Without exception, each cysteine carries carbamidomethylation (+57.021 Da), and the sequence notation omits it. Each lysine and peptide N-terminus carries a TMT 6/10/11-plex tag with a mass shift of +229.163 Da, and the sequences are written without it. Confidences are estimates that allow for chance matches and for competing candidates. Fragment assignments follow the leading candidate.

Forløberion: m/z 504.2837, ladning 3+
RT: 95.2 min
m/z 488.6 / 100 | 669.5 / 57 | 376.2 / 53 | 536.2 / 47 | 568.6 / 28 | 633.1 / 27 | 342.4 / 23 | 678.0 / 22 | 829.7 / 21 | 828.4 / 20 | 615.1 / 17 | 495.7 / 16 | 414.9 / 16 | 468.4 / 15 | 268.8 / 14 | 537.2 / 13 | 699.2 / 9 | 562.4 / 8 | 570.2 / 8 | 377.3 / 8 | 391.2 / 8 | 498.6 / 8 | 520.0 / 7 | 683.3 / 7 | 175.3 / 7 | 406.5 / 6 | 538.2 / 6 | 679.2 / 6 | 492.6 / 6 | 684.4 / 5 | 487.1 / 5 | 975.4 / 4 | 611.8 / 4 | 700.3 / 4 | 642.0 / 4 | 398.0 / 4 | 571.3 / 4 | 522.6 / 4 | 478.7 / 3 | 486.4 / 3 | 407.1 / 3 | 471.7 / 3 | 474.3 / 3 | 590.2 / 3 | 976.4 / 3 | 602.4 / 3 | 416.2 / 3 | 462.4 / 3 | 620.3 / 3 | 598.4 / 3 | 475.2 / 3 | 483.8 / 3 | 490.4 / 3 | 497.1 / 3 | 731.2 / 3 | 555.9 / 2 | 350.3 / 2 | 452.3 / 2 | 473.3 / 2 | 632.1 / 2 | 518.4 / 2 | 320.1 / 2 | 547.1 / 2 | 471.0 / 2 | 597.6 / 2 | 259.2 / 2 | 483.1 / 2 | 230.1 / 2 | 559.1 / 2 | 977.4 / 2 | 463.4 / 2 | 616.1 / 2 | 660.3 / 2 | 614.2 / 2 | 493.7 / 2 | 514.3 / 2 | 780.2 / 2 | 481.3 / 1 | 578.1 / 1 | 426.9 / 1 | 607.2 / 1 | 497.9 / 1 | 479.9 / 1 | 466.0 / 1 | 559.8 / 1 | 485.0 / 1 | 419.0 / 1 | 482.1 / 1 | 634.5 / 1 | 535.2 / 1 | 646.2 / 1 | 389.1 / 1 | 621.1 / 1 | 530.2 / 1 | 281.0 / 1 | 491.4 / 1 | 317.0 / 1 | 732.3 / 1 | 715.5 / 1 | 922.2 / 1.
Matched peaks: 376.2 y1 +K, 536.2 y2 +C, 268.8 y2^2+, 683.3 y3 +F, 342.4 y3^2+, 570.2 b4, 699.2 b5 +E, 350.3 b5^2+, 828.4 b6 +E, 414.9 b6^2+, 975.4 b7 +F, 488.6 b7^2+, 568.6 b8^2+ +C, 377.3 y1 isotope, 537.2 y2 isotope, 571.3 b4 isotope, 700.3 b5 isotope, 976.4 b7 isotope
Peptide call: AVAVEEFCK
Reliability: tentative
Other possibilities: QIDLEFCK - doubtful
Different peptides fit this precursor.

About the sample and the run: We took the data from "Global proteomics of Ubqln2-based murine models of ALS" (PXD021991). The study's record names Homo sapiens and Mus musculus. The sample: material: hippocampus; tmt channels: Ubqln2 knockout and wild type littermates mixed; method: TMT10-plex SPS-MS3, Orbitrap Fusion; fraction: 5. Digested with trypsin. Precursor fragmentation: CID. Expect fragment mass errors of up to 0.5 m/z.